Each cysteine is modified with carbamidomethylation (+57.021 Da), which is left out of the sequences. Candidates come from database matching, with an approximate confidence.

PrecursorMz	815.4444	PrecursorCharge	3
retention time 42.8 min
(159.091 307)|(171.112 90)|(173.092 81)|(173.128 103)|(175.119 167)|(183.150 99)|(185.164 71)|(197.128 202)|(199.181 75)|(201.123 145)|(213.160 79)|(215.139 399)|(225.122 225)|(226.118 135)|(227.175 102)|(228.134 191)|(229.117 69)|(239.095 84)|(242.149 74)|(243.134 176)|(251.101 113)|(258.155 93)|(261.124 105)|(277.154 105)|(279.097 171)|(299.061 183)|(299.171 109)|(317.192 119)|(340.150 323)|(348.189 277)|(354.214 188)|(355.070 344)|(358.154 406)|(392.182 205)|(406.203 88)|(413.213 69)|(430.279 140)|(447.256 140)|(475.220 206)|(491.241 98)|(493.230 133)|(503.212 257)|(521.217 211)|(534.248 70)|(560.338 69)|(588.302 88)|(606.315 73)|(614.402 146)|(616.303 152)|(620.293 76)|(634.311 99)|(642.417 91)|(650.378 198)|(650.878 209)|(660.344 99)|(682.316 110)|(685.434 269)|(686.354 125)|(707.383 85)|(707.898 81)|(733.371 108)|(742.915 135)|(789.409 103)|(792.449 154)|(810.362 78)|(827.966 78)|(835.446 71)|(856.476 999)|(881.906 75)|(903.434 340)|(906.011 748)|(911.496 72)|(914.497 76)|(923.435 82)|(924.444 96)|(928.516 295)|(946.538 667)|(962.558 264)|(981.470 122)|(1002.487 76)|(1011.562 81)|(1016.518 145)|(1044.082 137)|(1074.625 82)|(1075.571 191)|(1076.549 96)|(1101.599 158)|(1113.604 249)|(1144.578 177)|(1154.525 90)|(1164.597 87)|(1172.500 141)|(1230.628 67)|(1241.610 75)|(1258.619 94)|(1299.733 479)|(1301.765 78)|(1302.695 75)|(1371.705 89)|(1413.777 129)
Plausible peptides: {"ELDYLVGAVANPQKPFAAIVGGSK": "high"}
Modifications: none
Calculated monoisotopic mass: 2443.3111 Da
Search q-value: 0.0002
Measured neutral mass: 2443.311 Da
Residues the ladder does not order: E1-L2, P12-Q13, P15-A18, G21-K24
Peak identities:
mz,ion
856.476,y18^2+
906.011,y19^2+
946.538,y10
1299.733,y13
358.154,b3
215.139,a2
340.150,b3-18
928.516,y10-18
348.189,y4
962.558,y20^2+
503.212,b4-18
225.122,b2-18
521.217,b4
650.878,y13^2+ iso1
392.182,internal LDY
650.378,y13^2+
228.134,internal VGA
354.214,internal PQK
243.134,b2
279.097,internal DY
1101.599,y22^2+
792.449,y16^2+
616.303,b5-18
201.123,internal LD-28
447.256,y5
1044.082,y21^2+
742.915,y15^2+
226.118,internal PQ
493.230,a4
1413.777,y14
251.101,internal DY-28
299.171,internal GAVA
733.371,b6
277.154,internal YL
789.409,b15-18^2+
634.311,b5
171.112,internal AV
707.383,y14^2+
1074.625,y11
213.160,internal LV
827.966,y17^2+
242.149,internal AVA
606.315,a5
185.164,internal LV-28
560.338,y6
229.117,internal LD

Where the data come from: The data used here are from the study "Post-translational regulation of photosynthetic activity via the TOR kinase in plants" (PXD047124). Species: Nicotiana benthamiana. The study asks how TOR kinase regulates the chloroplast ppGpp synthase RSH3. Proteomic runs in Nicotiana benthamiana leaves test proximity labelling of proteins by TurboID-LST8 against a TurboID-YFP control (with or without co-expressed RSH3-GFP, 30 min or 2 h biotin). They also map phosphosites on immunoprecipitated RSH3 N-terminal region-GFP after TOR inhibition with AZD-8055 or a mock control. Sample conditions: material: leaf; treatment: biotin labelling; time: 30 min; extract: streptavidin enrichment of biotinylated proteins. Digested with trypsin. Instrument = Q Exactive; fragmentation = HCD.